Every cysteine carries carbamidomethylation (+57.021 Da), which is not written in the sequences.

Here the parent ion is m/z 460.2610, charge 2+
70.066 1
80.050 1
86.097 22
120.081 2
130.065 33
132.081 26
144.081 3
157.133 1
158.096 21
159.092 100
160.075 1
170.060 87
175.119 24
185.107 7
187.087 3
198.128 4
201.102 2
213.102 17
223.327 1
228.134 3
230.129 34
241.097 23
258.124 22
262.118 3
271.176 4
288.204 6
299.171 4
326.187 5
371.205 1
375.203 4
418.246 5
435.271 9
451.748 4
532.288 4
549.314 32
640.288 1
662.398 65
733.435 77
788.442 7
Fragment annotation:
immonium L/I	86.097
immonium F	120.081
immonium W	159.092
y1	175.119
int(LN)	228.134
a2	230.129
b2	258.124
int(NF)	262.118
y2-NH3	271.176
y2	288.204
int(ALN)	299.171
b3	371.205
int(LNF)	375.203
y3-NH3	418.246
y3	435.271
prec-NH3 2+	451.748
y4-NH3	532.288
y4	549.314
y5	662.398
y6	733.435
Shortlist:
- WALNFIR: 99%
Modifications: none | Calculated mass: 918.5076 Da | Share of listed intensity explained: 63% | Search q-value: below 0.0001 | Protein's organism: Nitrososphaera viennensis | Measured neutral mass: 918.507 Da | Order not fixed by the main ion series: none

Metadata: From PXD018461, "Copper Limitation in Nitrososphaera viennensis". Biological source: Nitrososphaera viennensis EN76. Experimental condition: strain: EN76; material: cells; treatment: copper limitation (TETA chelator); time: 13 days; extract: TRIzol protein extract. Proteins were digested with trypsin. Analysis was carried out on Q Exactive Plus. Where isotope peaks gave a fragment's charge, it was converted to its singly charged m/z.